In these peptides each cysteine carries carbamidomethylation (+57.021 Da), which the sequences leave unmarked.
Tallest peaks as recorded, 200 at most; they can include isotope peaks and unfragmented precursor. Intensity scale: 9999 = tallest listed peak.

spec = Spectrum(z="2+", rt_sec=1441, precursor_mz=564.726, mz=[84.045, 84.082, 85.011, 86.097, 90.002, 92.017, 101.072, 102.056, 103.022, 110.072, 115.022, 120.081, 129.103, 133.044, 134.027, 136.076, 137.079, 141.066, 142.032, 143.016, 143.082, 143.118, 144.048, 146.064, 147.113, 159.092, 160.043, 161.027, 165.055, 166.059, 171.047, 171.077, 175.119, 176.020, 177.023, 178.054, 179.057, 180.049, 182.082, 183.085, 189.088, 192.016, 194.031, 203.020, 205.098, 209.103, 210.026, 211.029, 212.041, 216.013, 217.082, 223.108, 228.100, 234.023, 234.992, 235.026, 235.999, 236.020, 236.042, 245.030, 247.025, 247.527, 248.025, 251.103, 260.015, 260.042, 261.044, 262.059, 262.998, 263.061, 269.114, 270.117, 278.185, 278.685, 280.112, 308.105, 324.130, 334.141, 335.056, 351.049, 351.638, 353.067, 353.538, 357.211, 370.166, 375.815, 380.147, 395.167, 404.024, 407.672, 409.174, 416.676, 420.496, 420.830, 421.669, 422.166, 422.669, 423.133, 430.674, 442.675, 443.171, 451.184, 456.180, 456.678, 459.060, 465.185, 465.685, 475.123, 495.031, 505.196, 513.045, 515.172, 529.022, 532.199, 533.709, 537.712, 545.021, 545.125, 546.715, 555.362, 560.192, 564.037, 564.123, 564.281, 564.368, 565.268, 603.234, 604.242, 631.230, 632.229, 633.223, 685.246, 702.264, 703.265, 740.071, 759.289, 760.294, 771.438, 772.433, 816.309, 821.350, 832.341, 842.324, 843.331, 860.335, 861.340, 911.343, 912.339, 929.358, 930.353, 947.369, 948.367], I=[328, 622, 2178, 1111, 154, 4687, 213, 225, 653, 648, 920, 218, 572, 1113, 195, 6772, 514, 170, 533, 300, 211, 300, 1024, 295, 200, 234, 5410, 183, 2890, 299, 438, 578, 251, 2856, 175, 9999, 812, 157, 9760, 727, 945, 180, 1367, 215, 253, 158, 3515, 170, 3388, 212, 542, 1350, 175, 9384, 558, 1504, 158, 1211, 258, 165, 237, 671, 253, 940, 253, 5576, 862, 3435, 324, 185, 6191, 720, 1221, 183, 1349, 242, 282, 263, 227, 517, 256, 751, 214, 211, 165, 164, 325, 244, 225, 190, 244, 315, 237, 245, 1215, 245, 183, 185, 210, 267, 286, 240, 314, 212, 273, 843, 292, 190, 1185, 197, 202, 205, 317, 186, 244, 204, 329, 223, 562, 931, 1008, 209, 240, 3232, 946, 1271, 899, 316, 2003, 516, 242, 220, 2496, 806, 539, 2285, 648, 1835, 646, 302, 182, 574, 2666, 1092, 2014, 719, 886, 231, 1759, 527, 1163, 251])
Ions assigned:
- 182.08: y1+ +Y
- 269.11: y2+ +S
- 821.35: y8+
- 308.11: b2+ +CF
- 423.13: b3+ +D
- 560.19: b4+ +H
- 631.23: b5+ +A
- 702.26: b6+ +A
- 351.64: b6++
- 759.29: b7+ +G
- 380.15: b7++
- 860.34: b8+ +T
- 430.67: b8++
- 947.37: b9+ +S
- 251.10: y2-H2O+
- 409.17: y4-H2O+
- 842.32: b8-H2O+
- 421.67: b8-H2O++
- 929.36: b9-H2O+
- 465.19: b9-H2O++
- 133.04: a1+
- 280.11: a2+
- 532.20: a4+
- 603.23: a5+
- 832.34: a8+
- 324.13: int. DHA
- 395.17: int. DHAA
- 110.07: H immonium
- 120.08: F immonium
- 136.08: Y immonium
- 137.08: Y immonium 13C
- 183.09: y1+ 13C
- 270.12: y2+ 13C
- 465.69: b9-H2O++ 13C
- 604.24: a5+ 13C
- 632.23: b5+ 13C
- 703.27: b6+ 13C
- 760.29: b7+ 13C
- 843.33: b8-H2O+ 13C
- 861.34: b8+ 13C
- 930.35: b9-H2O+ 13C
- 948.37: b9+ 13C
Possible identities:
- CFDHAAGTSY, probability 0.99
PTMs: only the fixed ones
Formula: C48H65N13O17S
Theoretical neutral mass: 1127.4342 Da
Matched intensity: 36%
Bond coverage: 8 of 9
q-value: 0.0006

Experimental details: Sampled organism(s): Homo sapiens. The sample was digested using trypsin. Fragmentation | HCD.